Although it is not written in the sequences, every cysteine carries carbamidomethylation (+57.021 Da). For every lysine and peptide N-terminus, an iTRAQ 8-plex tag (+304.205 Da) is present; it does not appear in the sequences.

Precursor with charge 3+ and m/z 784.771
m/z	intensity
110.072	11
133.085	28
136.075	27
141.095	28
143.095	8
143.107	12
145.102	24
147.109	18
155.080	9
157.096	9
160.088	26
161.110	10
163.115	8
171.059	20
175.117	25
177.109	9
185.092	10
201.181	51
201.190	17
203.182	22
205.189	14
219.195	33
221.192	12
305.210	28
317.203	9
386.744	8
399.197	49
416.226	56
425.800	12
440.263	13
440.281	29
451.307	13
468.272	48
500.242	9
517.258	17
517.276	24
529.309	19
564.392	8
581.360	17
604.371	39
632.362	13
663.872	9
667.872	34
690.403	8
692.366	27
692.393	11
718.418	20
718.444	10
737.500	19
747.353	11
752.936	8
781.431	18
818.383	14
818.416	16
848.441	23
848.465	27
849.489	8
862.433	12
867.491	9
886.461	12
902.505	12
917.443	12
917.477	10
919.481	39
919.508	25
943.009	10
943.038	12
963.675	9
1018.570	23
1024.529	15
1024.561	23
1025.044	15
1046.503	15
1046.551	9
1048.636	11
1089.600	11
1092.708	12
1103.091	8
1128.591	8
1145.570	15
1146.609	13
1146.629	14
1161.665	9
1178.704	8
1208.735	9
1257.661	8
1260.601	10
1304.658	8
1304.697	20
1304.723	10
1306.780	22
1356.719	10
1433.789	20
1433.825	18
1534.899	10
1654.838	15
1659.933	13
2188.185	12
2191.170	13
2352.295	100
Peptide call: KLLEDVEVATEPTGSR (firm, 98%)
Mods: only the fixed ones
Formula: C88[13C]14H174N26[15N]2O34
Monoisotopic mass: 2351.3158 Da
Cleavages seen: 12 of 15
Protein: Immunoglobulin-binding protein 1 (Igbp1, Q61249)
Residues: 22-37
Organism: Mus musculus
Measured neutral mass: 2351.291 Da
Stretches of unproven order: T10-E11, P12-T13, G14-S15
Assignments: y1 at 175.117 | y3^2 at 160.088 | y5 at 517.276 | y7 at 747.353 | y8 at 818.383 | y9 at 917.477 | y10 at 1046.503 | y11 at 1145.570 | y12 at 1260.601 | b1 at 737.500 | b2^2 at 425.800 | b3 at 963.675 | b4 at 1092.708 | b5^2 at 604.371 | b7^2 at 718.444 | b8 at 1534.899 | b15^2 at 1089.600 | y5-NH3 at 500.242 | p at 2352.295 | tag ion at 305.210

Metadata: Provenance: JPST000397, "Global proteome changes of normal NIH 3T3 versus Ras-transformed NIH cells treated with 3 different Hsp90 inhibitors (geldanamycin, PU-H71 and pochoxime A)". Source organism: Mus musculus. Enzyme: trypsin. Measured on TripleTOF 5600.